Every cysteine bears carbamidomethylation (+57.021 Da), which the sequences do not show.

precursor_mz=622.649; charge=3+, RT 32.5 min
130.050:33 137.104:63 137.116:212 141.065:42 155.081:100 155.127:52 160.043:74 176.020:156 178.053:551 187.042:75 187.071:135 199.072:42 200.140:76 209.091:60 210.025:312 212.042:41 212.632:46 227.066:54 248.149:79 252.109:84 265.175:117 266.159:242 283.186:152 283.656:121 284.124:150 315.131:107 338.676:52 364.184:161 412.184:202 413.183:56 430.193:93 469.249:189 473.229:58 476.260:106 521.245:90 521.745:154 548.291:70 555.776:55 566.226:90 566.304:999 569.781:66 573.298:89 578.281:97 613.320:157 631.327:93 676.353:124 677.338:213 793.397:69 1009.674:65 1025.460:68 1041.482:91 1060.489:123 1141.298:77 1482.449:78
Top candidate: EDK(+8)IHNAENIQPGEQK(+8) 0.90
PTMs: a heavy SILAC label on K3 and a heavy SILAC label on K16 | Formula: C65[13C]12H124N20[15N]4O29 | Theoretical neutral mass: 1864.9250 Da | Intensity explained: 63% | Source protein: Eukaryotic translation initiation factor 4 gamma 1 (EIF4G1, Q04637) | Protein positions: 578-593 | Protein's organism: Homo sapiens
Fragment annotation:
137.116 y1-H2O+
155.081 internal PG
155.127 y1+
187.071 internal GE
227.066 b2-H2O+
252.109 internal HN
265.175 y2-H2O+
266.159 y2-NH3+
283.186 y2+
283.656 y5++
284.124 internal PGE
315.131 internal NAE
338.676 y6-H2O++
364.184 b6-H2O++
412.184 internal QPGE
469.249 y4+
473.229 b8++
476.260 b4-H2O+
521.245 b9-H2O++
521.745 b9-NH3++
548.291 y5-H2O+
566.304 y5+
578.281 b10-NH3++
613.320 b5-H2O+
631.327 b5+
676.353 y6-H2O+
677.338 y6-NH3+
1041.482 b9-H2O+

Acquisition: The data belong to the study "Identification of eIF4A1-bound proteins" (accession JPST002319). Species: Homo sapiens. Sample conditions: strain: HEK293; material: cells; extract: streptavidin pulldown; silac mix: light naive cells vs heavy SBP-tagged eIF4A1-expressing cells. Protein digestion was performed with trypsin. Measured on Q Exactive.